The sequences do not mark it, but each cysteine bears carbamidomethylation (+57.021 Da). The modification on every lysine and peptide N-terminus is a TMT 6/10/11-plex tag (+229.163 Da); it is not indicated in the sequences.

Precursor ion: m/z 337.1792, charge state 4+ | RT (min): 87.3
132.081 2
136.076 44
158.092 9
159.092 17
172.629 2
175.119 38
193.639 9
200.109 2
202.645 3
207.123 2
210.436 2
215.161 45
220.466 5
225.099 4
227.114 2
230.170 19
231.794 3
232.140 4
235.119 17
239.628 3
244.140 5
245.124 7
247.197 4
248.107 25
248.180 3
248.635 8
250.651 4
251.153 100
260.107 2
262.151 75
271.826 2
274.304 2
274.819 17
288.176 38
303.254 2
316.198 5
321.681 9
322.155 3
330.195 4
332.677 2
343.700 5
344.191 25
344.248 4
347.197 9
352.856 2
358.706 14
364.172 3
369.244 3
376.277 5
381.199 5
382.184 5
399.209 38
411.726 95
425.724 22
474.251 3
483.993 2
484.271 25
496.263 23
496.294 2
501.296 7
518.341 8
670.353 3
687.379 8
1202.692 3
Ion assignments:
- 175.119: y(1) +R
- 262.151: y(2) +S
- 399.209: y(3) +H
- 200.109: y(3)²⁺
- 496.263: y(4) +P
- 248.635: y(4)²⁺
- 193.639: b(1)²⁺ +R
- 501.296: b(2) +D
- 251.153: b(2)²⁺
- 687.379: b(3) +W
- 344.191: b(3)²⁺
- 425.724: b(4)²⁺ +Y
- 474.251: b(5)²⁺ +P
- 158.092: y(1)-NH3
- 244.140: y(2)-H2O
- 245.124: y(2)-NH3
- 381.199: y(3)-H2O
- 382.184: y(3)-NH3
- 239.628: y(4)-H2O²⁺
- 484.271: b(2)-NH3
- 670.353: b(3)-NH3
- 332.677: precursor-H2O⁴⁺
- 207.123: internal PH-CO
- 225.099: internal HS
- 235.119: internal PH
- 136.076: imm Y
- 159.092: imm W
- 230.170: intact tag
First choice: RDWYPHSR [99%]
PTMs: only the fixed ones; Formula: C58[13C]4H89N18[15N]O15; Theoretical neutral mass: 1344.6890 Da; Precursor mass error: -1.0 ppm; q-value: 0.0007; Protein match: Heat shock protein beta-1 (HSPB1, P04792); Location: 20-27

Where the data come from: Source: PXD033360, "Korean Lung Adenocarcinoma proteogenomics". organism=Homo sapiens. Sample conditions: material: lung tissue; clinical group: never-smoker lung adenocarcinoma without EGFR or ALK alteration; extract: tryptic peptides, high-pH reversed-phase fraction, global proteome; fraction: 17. The peptides result from digestion with trypsin. Peptides were fragmented with HCD and the spectra were recorded on Q Exactive.